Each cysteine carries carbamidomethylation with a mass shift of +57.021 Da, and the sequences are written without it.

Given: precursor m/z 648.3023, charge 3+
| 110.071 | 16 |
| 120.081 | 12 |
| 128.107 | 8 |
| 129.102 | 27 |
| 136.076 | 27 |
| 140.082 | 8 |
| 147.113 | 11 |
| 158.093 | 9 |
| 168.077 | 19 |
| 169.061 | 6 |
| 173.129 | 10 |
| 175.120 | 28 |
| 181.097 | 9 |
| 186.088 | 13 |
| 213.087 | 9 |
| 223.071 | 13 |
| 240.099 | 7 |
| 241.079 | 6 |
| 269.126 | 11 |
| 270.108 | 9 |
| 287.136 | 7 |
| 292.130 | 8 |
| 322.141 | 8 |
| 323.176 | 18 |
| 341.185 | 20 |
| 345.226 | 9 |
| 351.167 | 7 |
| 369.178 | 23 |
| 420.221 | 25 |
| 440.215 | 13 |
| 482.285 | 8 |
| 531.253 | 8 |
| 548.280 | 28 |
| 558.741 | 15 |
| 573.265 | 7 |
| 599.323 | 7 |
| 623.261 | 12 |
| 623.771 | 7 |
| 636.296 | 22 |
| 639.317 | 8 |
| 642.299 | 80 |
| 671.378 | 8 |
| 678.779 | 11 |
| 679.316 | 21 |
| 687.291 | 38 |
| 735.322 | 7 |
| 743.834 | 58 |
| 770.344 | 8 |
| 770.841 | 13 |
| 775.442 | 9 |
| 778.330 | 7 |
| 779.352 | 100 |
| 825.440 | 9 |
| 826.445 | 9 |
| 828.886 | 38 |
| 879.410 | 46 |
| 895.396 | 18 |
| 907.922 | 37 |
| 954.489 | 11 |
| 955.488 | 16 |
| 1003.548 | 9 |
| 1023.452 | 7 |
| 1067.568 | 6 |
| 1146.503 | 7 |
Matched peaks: 779.35 -> y14++; 642.30 -> prec-H2O+++; 743.83 -> y13++; 879.41 -> y16++; 828.89 -> y15++; 687.29 -> y12++; 907.92 -> y17++; 548.28 -> y5; 175.12 -> y1; 420.22 -> y4; 369.18 -> b4-NH3; 679.32 -> y6; 168.08 -> b2-H2O; 895.40 -> y8; 440.22 -> b5-NH3; 770.84 -> y14-NH3++; 186.09 -> b2; 223.07 -> int E[Cation:Na]A; 623.26 -> y11++; 269.13 -> b3-H2O; 678.78 -> y12-NH3++; 158.09 -> a2; 270.11 -> b3-NH3; 770.34 -> y14-H2O++; 531.25 -> y5-NH3; 287.14 -> b3; 735.32 -> y13-NH3++; 1146.50 -> b11-NH3; 1023.45 -> y9; 169.06 -> b2-NH3
Call: QGTVALQEAQDTMQGTSR with a sodium ion in place of a proton (+21.982 Da) (unlocalised) [0.90]
Source protein: Laminin subunit beta-3 (LAMB3, Q13751)
Protein positions: 989-1006
Species: Homo sapiens
Measured neutral mass: 1941.885 Da

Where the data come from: The sample material stems from Homo sapiens. Protease used: trypsin. MS used: Q Exactive HF.